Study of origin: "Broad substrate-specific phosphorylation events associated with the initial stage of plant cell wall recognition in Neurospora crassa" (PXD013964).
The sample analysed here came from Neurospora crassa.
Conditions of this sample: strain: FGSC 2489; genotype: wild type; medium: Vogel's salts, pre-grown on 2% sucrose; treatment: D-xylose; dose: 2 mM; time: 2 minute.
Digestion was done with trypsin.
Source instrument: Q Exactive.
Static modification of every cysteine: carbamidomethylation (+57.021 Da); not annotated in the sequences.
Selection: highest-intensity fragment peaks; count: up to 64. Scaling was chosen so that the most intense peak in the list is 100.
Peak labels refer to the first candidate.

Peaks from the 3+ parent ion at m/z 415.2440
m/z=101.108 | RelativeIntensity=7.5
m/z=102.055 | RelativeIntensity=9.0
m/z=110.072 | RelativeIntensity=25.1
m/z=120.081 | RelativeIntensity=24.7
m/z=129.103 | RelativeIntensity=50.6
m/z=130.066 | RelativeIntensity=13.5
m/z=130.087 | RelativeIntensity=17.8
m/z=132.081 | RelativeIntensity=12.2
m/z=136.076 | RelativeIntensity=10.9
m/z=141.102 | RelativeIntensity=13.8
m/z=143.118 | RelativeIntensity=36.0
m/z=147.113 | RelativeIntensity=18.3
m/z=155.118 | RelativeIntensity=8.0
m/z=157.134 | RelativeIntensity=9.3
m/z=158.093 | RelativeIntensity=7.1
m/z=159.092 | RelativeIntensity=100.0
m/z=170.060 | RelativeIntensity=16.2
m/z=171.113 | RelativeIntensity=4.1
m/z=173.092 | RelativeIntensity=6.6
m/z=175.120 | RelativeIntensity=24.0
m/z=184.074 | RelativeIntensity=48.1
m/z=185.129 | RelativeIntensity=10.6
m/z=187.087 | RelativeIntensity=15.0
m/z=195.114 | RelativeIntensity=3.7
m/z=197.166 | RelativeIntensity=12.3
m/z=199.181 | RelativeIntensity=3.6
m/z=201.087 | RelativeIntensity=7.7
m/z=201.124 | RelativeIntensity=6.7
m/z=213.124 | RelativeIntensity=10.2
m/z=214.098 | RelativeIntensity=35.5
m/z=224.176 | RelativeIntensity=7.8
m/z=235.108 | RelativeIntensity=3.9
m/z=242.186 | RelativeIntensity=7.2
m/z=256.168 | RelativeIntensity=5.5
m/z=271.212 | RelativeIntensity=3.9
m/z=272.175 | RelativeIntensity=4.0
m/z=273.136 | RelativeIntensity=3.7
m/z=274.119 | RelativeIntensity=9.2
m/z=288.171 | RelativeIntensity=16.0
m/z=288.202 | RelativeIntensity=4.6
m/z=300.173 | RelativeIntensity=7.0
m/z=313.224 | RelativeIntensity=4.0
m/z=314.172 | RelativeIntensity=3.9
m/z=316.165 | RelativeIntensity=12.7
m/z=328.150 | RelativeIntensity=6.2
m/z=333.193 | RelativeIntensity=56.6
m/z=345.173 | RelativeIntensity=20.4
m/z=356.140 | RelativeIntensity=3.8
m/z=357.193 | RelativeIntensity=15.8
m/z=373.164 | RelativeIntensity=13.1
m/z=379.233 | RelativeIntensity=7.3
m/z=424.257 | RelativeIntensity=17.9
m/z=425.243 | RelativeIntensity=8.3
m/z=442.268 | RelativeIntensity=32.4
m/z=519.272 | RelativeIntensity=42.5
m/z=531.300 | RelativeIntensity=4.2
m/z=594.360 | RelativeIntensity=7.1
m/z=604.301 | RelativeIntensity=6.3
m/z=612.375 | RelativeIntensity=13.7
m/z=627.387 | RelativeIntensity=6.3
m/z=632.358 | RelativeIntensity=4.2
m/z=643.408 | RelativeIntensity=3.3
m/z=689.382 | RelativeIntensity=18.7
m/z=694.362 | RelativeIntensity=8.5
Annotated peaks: y1 +K 147.113, y2 +W 333.193, y3 +W 519.272, y4 +L 632.358, y5 +G 689.382, b2 +KL 242.186, b3 +A 313.224, b4 +E 442.268, b6 +IG 612.375, y1-H2O 129.103, y1-NH3 130.087, y2-NH3 316.165, b2-H2O 224.176, b4-H2O 424.257, b4-NH3 425.243, b4-NH3(2+) 213.124, b6-H2O 594.360, a1 101.108, internal-IG-CO 143.118, internal-LA-CO 157.134, internal-IG 171.113, internal-AE-CO 173.092, internal-LA 185.129, internal-AE 201.087, internal-LW-CO 272.175, internal-LW 300.173, internal-LAE 314.172, internal-WW-CO 345.173, internal-GLW 357.193, internal-WW 373.164, immonium E 102.055, immonium W 159.092
Putative IDs: {"KLAEIGLWWK": "99%"}
Modified residues: none
Formula: C62H94N14O13
Precursor mass error: -1.9 ppm
Share of listed intensity explained: 61%
Source protein: S-adenosyl-L-methionine-dependent methyltransferase (NCU04909, Q7S3V8)
Protein positions: 314-323
Organism: Neurospora crassa
Order taken from the database: K1-L2